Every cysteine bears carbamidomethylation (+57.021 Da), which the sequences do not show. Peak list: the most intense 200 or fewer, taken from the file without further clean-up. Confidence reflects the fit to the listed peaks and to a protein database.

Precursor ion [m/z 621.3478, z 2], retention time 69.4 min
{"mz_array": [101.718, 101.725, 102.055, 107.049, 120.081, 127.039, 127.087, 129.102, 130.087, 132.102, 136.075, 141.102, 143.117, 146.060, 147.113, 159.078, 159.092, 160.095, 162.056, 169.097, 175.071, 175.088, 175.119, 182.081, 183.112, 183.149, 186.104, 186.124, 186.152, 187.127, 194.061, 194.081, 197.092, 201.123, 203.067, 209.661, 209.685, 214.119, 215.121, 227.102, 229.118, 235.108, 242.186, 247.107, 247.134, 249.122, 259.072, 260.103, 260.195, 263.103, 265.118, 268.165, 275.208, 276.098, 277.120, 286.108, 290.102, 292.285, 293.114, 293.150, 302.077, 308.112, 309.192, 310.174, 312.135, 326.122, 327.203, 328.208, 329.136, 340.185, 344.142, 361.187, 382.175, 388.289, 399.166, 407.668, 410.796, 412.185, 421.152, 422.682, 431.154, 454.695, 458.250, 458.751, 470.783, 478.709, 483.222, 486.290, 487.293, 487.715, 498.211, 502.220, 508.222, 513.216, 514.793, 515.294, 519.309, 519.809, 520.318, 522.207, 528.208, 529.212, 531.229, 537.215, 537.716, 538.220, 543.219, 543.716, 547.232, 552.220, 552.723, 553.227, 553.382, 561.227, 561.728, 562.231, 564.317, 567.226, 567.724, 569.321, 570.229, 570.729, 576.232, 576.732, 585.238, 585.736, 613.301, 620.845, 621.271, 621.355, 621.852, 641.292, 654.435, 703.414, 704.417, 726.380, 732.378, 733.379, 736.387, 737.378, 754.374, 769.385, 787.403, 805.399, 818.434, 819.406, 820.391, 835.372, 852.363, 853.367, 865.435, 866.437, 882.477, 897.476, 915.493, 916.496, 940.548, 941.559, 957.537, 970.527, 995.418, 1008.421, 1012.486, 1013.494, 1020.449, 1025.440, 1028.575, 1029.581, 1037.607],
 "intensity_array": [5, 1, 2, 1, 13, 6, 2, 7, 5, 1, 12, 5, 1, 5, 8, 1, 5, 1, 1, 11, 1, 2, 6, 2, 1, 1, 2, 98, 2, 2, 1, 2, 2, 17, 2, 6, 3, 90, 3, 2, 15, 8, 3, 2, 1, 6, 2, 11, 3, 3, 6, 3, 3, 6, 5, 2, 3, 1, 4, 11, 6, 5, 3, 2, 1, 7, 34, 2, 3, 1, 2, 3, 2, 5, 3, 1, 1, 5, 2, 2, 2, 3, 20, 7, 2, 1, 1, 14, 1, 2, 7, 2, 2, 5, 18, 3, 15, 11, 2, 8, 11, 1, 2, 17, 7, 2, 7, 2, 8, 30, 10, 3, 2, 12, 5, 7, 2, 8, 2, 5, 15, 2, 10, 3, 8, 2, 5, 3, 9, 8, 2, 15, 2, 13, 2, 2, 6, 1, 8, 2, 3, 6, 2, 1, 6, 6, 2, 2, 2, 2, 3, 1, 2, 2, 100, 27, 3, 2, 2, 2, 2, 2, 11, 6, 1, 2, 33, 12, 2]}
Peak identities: 147.113: y1 +K, 275.208: y2 +K, 388.289: y3 +L, 703.414: y5 +WE, 818.434: y6 +D, 915.493: y7 +P, 458.250: y7^2+, 1028.575: y8 +L, 514.793: y8^2+, 214.119: b2 +NV, 327.203: b3 +L, 129.102: y1-H2O, 130.087: y1-NH3, 897.476: y7-H2O, 197.092: b2-NH3, 309.192: b3-H2O, 310.174: b3-NH3, 186.124: a2, 242.186: int LK, 399.166: int PDW, 431.154: int DWE, 528.208: int PDWE, 641.292: int PDWEL, 769.385: int PDWELK, 102.055: imm. E, 159.092: imm. W, 160.095: imm. W 13C, 187.127: a2 13C, 215.121: b2 13C, 328.208: b3 13C, 458.751: y7^2+ 13C, 515.294: y8^2+ 13C, 529.212: int PDWE 13C, 704.417: y5 13C, 916.496: y7 13C, 1029.581: y8 13C
Candidate peptides:
#1 NVLPDWELKK (confidence 99%)
Modified residues: none
Formula: C58H92N14O16
Theoretical neutral mass: 1240.6816 Da
Precursor mass error: -0.4 ppm
Explained intensity: 48%
Cleavages seen: 7 of 9
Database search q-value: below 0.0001
Source protein: Amidohydrolase (BSQ49_05870, A0A3S6QP13)
Residues: 273-282
Taxon: Liquorilactobacillus hordei
Measured neutral mass: 1240.681 Da

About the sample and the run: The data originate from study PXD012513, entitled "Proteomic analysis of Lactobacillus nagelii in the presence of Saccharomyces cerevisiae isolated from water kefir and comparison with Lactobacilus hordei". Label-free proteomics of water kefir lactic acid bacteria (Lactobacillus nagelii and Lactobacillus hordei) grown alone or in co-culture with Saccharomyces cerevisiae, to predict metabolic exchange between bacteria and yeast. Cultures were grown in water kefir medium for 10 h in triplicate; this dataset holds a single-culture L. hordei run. Sample details: organism: Liquorilactobacillus hordei; strain: TMW 1.1822; material: whole culture cells; treatment: none (single culture); time: 10 hour; medium: water kefir medium. Peptides were generated by digestion with trypsin. Data were collected with HCD fragmentation on Q Exactive HF.